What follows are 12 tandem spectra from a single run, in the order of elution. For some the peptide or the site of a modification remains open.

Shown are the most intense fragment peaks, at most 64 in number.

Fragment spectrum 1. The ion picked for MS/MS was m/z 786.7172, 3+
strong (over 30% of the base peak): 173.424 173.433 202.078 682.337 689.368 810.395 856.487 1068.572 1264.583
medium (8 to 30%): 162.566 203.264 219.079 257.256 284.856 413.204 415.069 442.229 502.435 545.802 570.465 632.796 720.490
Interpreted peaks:
682.337,y7
810.395,y9
1264.583,y13
632.796,y13++
442.229,b4
Rank 1: ALQEMLAHTVPNNEGAAQGGGHR (confidence 60%)
Measured neutral mass: 2357.130 Da

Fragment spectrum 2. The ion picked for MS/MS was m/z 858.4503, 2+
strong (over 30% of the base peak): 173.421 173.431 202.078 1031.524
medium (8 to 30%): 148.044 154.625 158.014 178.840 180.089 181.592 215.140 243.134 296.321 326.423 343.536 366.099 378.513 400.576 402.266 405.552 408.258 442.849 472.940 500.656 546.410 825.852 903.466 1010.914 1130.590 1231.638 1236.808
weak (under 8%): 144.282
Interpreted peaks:
903.466,y8
1031.524,y9
1130.590,y10
1231.638,y11
243.134,b2
215.140,a2
Rank 1: ELIETVQSQSVQQAR (confidence 90%)
Mods: none | Theoretical neutral mass: 1714.8850 Da | Bonds covered: 5 of 14 | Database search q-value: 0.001 | Measured neutral mass: 1714.886 Da | Residues whose order the peaks leave open: E1-L2, I3-E4, S8-R15

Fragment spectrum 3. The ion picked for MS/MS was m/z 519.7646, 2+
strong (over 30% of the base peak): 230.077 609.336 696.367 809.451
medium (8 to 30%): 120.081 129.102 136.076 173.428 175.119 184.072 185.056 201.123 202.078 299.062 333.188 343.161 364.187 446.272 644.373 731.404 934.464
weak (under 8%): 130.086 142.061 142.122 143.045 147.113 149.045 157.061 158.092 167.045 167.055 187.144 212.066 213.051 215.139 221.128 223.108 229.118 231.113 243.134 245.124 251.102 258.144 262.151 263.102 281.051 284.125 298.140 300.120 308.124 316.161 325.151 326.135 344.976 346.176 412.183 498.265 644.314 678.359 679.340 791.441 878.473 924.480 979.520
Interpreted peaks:
175.119,y1
262.151,y2
333.188,y3
446.272,y4
609.336,y5
696.367,y6
809.451,y7
924.480,y8
230.077,b2
343.161,b3
158.092,y1-NH3
245.124,y2-NH3
316.161,y3-NH3
678.359,y6-H2O
679.340,y6-NH3
791.441,y7-H2O
212.066,b2-H2O
213.051,b2-NH3
325.151,b3-H2O
326.135,b3-NH3
412.183,b4-H2O
201.123,int LS
223.108,int SY-CO
229.118,int DL
251.102,int SY
346.176,int LSY-H2O
364.187,int LSY
136.076,immonium Y
Rank 1: NDLSYLASR (confidence 99%)
Mods: none | Theoretical neutral mass: 1037.5142 Da | Bonds covered: 8 of 8 | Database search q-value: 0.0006 | Measured neutral mass: 1037.515 Da | Residues whose order the peaks leave open: none

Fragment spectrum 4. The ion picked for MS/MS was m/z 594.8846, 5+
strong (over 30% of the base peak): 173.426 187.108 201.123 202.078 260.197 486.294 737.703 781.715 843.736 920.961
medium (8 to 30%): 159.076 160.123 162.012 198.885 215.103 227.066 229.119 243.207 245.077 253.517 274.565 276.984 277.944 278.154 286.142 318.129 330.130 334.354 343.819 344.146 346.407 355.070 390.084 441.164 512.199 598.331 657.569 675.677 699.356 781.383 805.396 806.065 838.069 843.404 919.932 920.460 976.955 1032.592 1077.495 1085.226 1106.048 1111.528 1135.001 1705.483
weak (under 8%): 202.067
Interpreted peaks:
260.197,y2
486.294,y4
1032.592,y8
598.331,y9++
920.460,y15++
675.677,y17+++
699.356,y18+++
1106.048,y19++
737.703,y19+++
781.383,y20+++
843.404,y22+++
229.119,b2
344.146,b3
201.123,a2
286.142,int VDA
330.130,int DVD
781.715,y20+++ iso1
843.736,y22+++ iso1
920.961,y15++ iso1
Rank 1: VEDVDAMDAGKGYHASEYYNRIPELK (confidence 90%)
Mods: none | Theoretical neutral mass: 2969.3865 Da | Bonds covered: 12 of 25 | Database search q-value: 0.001 | Measured neutral mass: 2969.387 Da | Residues whose order the peaks leave open: V1-E2, D5-A6, G10-K11, G12-E17, Y19-I22, P23-E24, L25-K26

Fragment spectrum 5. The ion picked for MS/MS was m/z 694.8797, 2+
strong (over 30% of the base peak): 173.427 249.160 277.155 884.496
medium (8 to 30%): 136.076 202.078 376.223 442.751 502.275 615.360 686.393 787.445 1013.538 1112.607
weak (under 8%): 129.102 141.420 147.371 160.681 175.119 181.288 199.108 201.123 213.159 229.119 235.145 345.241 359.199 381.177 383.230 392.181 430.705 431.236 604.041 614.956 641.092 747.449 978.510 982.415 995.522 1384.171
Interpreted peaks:
175.119,y1
431.236,y4
502.275,y5
615.360,y6
686.393,y7
787.445,y8
884.496,y9
442.751,y9++
1013.538,y10
1112.607,y11
277.155,b2
376.223,b3
995.522,y10-H2O
249.160,a2
199.108,int PT
201.123,int VE-CO
229.119,int VE
383.230,int PTAI
392.181,int YVE
136.076,immonium Y
Rank 1: LYVEPTAIAGAQR (confidence 99%)
Mods: none | Theoretical neutral mass: 1387.7460 Da | Bonds covered: 9 of 12 | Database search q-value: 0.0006 | Measured neutral mass: 1387.745 Da | Residues whose order the peaks leave open: L1-Y2, G10-Q12

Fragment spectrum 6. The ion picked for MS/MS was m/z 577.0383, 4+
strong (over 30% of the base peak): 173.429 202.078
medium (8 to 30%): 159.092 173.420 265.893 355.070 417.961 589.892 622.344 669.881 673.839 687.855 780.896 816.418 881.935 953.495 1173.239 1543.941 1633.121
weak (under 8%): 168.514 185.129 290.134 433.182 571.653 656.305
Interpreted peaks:
622.344,y10++
687.855,y11++
780.896,y12++
816.418,y13++
881.935,y14++
185.129,b2
656.305,b7-H2O
159.092,immonium W
Rank 1: IAGTAEMAWMQIREPSEKEK (confidence 90%)
Mods: none | Theoretical neutral mass: 2304.1242 Da | Bonds covered: 6 of 19 | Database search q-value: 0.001 | Measured neutral mass: 2304.124 Da | Residues whose order the peaks leave open: I1-A2, G3-E6, Q11-K20

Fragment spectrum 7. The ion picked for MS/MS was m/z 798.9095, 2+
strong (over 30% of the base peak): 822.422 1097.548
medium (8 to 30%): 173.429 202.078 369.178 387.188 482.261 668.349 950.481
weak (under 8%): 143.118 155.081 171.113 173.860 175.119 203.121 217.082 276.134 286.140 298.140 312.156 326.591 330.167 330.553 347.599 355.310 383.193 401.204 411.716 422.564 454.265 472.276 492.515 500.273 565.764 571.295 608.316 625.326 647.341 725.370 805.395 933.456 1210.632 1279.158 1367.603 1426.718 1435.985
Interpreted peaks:
175.119,y1
571.295,y5
668.349,y6
725.370,y7
822.422,y8
411.716,y8++
950.481,y9
1097.548,y10
1210.632,y11
1426.718,y13
171.113,b2
286.140,b3
387.188,b4
500.273,b5
647.341,b6
805.395,y8-NH3
933.456,y9-NH3
369.178,b4-H2O
482.261,b5-H2O
143.118,a2
472.276,a5
155.081,int PG
217.082,int DT
276.134,int FQ
312.156,int DTI-H2O
330.167,int DTI
Rank 1: AVDTIFQPGPPGNQR (confidence 99%)
Mods: none | Theoretical neutral mass: 1595.8056 Da | Bonds covered: 10 of 14 | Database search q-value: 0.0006 | Measured neutral mass: 1595.804 Da | Residues whose order the peaks leave open: A1-V2, P11-Q14

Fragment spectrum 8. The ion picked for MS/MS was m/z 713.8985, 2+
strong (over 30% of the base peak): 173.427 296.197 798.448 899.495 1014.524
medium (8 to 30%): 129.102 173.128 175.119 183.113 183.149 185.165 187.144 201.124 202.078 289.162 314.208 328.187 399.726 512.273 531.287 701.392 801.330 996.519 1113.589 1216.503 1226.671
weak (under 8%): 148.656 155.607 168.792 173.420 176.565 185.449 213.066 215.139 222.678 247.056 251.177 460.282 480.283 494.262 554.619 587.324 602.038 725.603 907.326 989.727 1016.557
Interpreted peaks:
175.119,y1
289.162,y2
531.287,y4
701.392,y6
798.448,y7
399.726,y7++
899.495,y8
1014.524,y9
1113.589,y10
1226.671,y11
201.124,b2
314.208,b3
996.519,y9-H2O
183.113,b2-H2O
296.197,b3-H2O
173.128,a2
187.144,int TL-CO
215.139,int TL
328.187,int LVD
Rank 1: VTLVDTPGIIENR (confidence 99%)
Mods: none | Theoretical neutral mass: 1425.7827 Da | Bonds covered: 9 of 12 | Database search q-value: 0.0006 | Measured neutral mass: 1425.782 Da | Residues whose order the peaks leave open: V1-T2, G8-I9, I10-E11

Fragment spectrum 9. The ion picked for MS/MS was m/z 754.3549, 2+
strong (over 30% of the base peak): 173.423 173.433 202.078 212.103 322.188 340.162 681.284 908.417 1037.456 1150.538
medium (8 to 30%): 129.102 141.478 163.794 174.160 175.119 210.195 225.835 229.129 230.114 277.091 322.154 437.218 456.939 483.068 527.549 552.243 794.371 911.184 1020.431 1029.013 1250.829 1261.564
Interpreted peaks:
175.119,y1
322.188,y2
437.218,y3
552.243,y4
681.284,y5
794.371,y6
908.417,y7
1037.456,y8
1150.538,y9
230.114,b3
1020.431,y8-NH3
1261.564,y10-NH3
212.103,b3-H2O
340.162,b4-H2O
Rank 1: AGTQIENIEDDFR (confidence 98%)
Mods: none | Theoretical neutral mass: 1506.6951 Da | Bonds covered: 10 of 12 | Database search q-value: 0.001 | Measured neutral mass: 1506.695 Da | Residues whose order the peaks leave open: A1-T3

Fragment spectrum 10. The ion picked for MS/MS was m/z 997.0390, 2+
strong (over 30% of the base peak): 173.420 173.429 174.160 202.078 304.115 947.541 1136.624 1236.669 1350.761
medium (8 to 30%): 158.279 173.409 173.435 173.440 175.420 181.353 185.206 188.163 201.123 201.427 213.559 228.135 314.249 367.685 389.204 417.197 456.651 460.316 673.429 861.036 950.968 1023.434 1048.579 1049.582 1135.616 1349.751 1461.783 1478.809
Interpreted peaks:
460.316,y4
947.541,y9
1048.579,y10
1135.616,y11
1236.669,y12
1349.751,y13
304.115,b3
417.197,b4
389.204,a4
1049.582,y10 iso1
Rank 1: TSDIVQITSTPTTSTLSIK (confidence 90%)
Mods: none | Theoretical neutral mass: 1992.0627 Da | Bonds covered: 8 of 18 | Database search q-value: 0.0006 | Measured neutral mass: 1992.063 Da | Residues whose order the peaks leave open: T1-D3, V5-Q6, P11-T15, L16-K19

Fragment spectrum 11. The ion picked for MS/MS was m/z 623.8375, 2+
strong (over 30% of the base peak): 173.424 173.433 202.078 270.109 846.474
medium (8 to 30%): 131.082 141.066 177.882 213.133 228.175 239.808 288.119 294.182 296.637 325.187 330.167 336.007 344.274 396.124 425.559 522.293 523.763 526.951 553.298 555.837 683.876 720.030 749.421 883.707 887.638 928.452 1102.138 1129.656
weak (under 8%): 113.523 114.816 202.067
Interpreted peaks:
294.182,y2
522.293,y4
749.421,y7
846.474,y8
288.119,b3
141.066,b2-H2O
270.109,b3-H2O
131.082,a2
325.187,int PGAV
330.167,int SEL
553.298,int PGAVID
Rank 1: ASELPGAVIDFK (confidence 90%)
Mods: none | Theoretical neutral mass: 1245.6605 Da | Bonds covered: 5 of 11 | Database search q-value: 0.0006 | Measured neutral mass: 1245.660 Da | Residues whose order the peaks leave open: A1-E3, G6-V8, I9-D10, F11-K12

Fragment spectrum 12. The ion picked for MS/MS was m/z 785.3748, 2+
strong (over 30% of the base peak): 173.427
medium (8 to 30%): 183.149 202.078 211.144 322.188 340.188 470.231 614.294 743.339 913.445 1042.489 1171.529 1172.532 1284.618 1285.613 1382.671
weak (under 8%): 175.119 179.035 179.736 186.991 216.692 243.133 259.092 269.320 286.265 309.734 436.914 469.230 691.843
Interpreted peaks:
175.119,y1
322.188,y2
614.294,y4
743.339,y5
913.445,y7
1042.489,y8
1171.529,y9
1284.618,y10
340.188,int PLE
469.230,int PLEE
1172.532,y9 iso1
Rank 1: STPLEEGIEYEFR (confidence 99%)
Mods: none | Theoretical neutral mass: 1568.7359 Da | Bonds covered: 8 of 12 | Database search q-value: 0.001 | Measured neutral mass: 1568.735 Da | Residues whose order the peaks leave open: S1-P3, G7-I8, Y10-E11

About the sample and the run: The peptides result from digestion with trypsin. Fragment spectra were generated by HCD and measured on Orbitrap Fusion.